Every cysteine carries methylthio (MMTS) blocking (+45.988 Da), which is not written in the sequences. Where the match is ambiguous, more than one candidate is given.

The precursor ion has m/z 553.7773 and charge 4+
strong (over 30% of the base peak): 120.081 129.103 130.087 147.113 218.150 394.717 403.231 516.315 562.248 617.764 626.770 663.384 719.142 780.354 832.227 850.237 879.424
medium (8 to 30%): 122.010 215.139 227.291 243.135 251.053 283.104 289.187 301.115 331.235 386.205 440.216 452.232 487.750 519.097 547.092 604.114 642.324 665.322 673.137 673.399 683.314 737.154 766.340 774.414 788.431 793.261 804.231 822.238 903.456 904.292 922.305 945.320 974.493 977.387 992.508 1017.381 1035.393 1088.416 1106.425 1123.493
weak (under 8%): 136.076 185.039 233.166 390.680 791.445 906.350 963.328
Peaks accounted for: y1 = 147.113; y2 = 218.150; y3 = 289.187; y4 = 403.231; y5 = 516.315; y6 = 663.384; y7 = 791.445; b6 = 665.322; b7 = 780.354; b7^2 = 390.680; b8 = 879.424; b8^2 = 440.216; b9 = 992.508; y1-18 = 129.103; y1-17 = 130.087; y4-17 = 386.205; y7-17 = 774.414; y8-17 = 903.456; y8-17^2 = 452.232; b9-18 = 974.493; b9-18^2 = 487.750; int. EGN-18 = 283.104; int. EGN = 301.115; imm(F) = 120.081
Candidates:
#1 LGEHN[Deamidated]IDVLEGNEQFINAAK	85%
Modified residues: deamidation on N5; Formula: C96H150N26O34; Explained intensity: 40%; Backbone bonds with an ion: 11 of 19; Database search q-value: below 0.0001; From protein: Trypsin (P00761); Organism: Sus scrofa; Order not shown by the fragments: L1-I6, E10-E13

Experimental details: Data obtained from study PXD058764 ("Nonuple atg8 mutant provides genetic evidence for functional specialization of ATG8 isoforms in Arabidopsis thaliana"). Taxonomy: Arabidopsis thaliana. The sample: strain: Col-0; material: seedlings, 7-day-old; extract: streptavidin pull-down of biotinylated proteins, on-bead trypsin digest. The peptides result from digestion with trypsin. The instrument was Orbitrap Exploris 480, and the fragmentation method was HCD.